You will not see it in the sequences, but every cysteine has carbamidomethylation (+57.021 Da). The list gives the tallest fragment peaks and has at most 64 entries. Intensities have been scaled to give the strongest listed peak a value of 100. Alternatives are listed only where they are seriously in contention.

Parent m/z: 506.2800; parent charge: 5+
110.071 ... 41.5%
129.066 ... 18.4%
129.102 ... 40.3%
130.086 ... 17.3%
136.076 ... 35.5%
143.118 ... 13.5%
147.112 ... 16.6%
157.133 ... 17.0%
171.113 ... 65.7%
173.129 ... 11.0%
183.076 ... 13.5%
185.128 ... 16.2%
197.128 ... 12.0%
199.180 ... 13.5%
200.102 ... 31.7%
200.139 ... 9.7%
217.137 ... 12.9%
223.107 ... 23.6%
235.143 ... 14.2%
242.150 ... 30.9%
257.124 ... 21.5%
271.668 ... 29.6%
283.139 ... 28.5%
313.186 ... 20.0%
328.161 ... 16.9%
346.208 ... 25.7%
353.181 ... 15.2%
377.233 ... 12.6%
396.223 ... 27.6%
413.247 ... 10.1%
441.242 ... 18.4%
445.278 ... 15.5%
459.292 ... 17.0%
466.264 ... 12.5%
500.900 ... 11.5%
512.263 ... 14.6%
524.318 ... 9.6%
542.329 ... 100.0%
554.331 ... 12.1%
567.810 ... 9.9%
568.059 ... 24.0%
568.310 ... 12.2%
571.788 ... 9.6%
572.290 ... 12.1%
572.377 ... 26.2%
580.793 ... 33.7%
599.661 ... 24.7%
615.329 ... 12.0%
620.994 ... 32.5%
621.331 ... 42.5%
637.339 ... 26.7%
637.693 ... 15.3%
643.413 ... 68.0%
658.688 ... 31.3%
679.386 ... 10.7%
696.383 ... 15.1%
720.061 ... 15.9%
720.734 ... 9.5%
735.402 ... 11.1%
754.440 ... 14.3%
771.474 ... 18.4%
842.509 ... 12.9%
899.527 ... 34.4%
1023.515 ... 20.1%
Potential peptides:
1) LGAQALLGAAKM[Oxidation]LLHSEQHPGQLK (prob. 0.99)
Chemical formula: C111H187N33O32S | Calculated mass: 2526.3741 Da | Mass error: -4.1 ppm | Intensity explained: 63% | Bond coverage: 13 of 23 | From protein: Pyrroline-5-carboxylate reductase 1, mitochondrial (PYCR1, P32322) | Location: 205-228 | Species: Homo sapiens
Explained peaks: 110.07 (Imm-H), 129.07 (GA internal), 129.10 (y1-H2O), 130.09 (y1-NH3), 143.12 (a2), 147.11 (y1), 157.13 (AL-CO internal), 171.11 (b2), 185.13 (AL internal), 200.10 (AQ internal), 200.14 (AK internal), 242.15 (b3), 257.12 (GAQ internal), 271.67 (y5++), 283.14 (PGQ internal), 313.19 (QAL internal), 328.16 (GAQA internal), 353.18 (b4-NH3), 396.22 (PGQL internal), 413.25 (a5), 441.24 (b5), 445.28 (y4), 512.26 (y9++), 542.33 (y5), 554.33 (b6), 571.79 (y10-H2O++), 572.29 (y10-H2O++ iso1), 580.79 (y10++), 620.99 (y17+++), 621.33 (y17+++ iso1), 637.34 (y11++), 658.69 (y18+++), 679.39 (y6), 696.38 (y19+++), 720.06 (y20+++), 1023.52 (y9)

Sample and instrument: Sample species: Homo sapiens. Digested with trypsin. Precursors were fragmented using HCD.